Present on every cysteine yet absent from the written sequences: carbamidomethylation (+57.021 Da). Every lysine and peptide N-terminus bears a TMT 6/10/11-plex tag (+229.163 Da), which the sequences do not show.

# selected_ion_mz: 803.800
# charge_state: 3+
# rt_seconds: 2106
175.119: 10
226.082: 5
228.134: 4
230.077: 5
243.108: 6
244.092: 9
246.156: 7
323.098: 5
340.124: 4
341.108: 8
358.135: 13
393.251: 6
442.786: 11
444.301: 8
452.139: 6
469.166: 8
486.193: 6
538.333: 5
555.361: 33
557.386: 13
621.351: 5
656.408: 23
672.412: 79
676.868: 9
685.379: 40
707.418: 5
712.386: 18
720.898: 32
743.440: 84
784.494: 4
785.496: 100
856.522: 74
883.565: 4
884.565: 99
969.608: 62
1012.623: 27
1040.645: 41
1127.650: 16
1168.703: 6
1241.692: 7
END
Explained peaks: 175.119 y(1); 246.156 y(2); 555.361 y(5); 656.408 y(6); 743.440 y(7); 856.522 y(8); 969.608 y(9); 1040.645 y(10); 1168.703 y(11); 444.301 b(2); 557.386 b(3); 672.412 b(4); 785.496 b(5); 884.565 b(6); 1012.623 b(7); 1127.650 b(8); 1241.692 b(9); 538.333 y(5)-NH3; 228.134 int(VQ); 230.077 int(DN); 243.108 int(NQ); 244.092 int(QD); 358.135 int(QDN); 486.193 int(QDNQ)
Leading candidate: TLLDLVQDNQALLSTPIVAR
Probability correct: 0.99
Modifications: only the fixed ones
Chemical formula: C104[13C]4H186N27[15N]O33
Calculated mass: 2408.3842 Da
Share of listed intensity explained: 81%
Cleavages seen: 16 of 19
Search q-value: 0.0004
Taxon: Chaetomium thermophilum
Order not shown by the fragments: T1-L2, P16-V18

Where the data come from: The specimen is from Thermochaetoides thermophila. Conditions of this sample: strain: CGMCC 3.17990; material: mycelium; medium: CCM medium; time: 3 days growth; temperature: 30, 50 and 55 °C mixed in one TMT set; fraction: 2. The peptides come from proteins digested with trypsin. Instrument and fragmentation method: Q Exactive Plus, HCD.